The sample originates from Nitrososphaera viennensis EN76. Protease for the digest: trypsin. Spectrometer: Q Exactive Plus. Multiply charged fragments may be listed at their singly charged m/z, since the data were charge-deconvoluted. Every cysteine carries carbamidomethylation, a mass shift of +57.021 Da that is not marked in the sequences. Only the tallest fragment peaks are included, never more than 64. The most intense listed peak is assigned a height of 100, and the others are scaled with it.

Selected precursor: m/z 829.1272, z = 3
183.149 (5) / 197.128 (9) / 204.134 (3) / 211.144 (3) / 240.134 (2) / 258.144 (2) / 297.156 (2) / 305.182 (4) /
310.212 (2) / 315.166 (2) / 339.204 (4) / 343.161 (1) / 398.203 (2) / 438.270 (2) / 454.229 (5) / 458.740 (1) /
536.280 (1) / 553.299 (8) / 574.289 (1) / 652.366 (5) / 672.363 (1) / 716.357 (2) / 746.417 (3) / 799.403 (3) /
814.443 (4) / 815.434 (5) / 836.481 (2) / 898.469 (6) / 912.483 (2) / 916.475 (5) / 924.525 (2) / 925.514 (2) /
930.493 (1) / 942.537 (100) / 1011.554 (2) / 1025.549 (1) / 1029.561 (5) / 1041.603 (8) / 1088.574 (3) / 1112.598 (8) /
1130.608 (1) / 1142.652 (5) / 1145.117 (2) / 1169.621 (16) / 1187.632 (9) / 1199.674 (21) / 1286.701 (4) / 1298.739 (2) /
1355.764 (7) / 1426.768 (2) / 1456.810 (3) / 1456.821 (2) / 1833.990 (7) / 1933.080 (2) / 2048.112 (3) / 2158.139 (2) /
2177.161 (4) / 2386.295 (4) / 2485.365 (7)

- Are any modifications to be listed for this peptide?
  No, there is none to report.

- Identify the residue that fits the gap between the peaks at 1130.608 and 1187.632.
  Gap 57.024: glycine (G), residue mass 57.021.

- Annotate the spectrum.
  942.537: y9 | 1199.674: y12 | 1169.621: b11-H2O | 1187.632: b11 | 197.128: b2 | 553.299: b5 | 1112.598: b10-H2O | 1041.603: y10 | 1833.990: y18 | 2485.365: precursor | 1355.764: y14 | 898.469: b8-H2O | 183.149: internal PI-CO | 1029.561: b9 | 652.366: b6 | 815.434: b7 | 454.229: internal PIQD | 916.475: b8 | 1142.652: y11 | 339.204: internal PIQ | 305.182: y3 | 1286.701: b12 | 2386.295: y23 | 1088.574: y21^2+ | 2048.112: y20 | 211.144: internal PI | 1456.810: y15 | 746.417: y7 | 204.134: y2 | 1011.554: b9-H2O | 1426.768: b14-H2O | 1933.080: y19 | 925.514: y9-NH3 | 716.357: internal PIQDVY | 1298.739: y13 | 438.270: b4 | 310.212: b3 | 2158.139: y21-H2O | 924.525: y9-H2O | 315.166: internal TGVG | 1145.117: y22^2+ | 258.144: y5-H2O^2+ | 672.363: y6-NH3 | 1130.608: b10 | 343.161: internal QDV

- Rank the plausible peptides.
  VPIQDVYTITGVGTVPVGRVETGK
Est. probability: 0.99

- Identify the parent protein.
  Elongation factor 1-alpha (ef1a, A0A060HQ54), residues 236 to 259.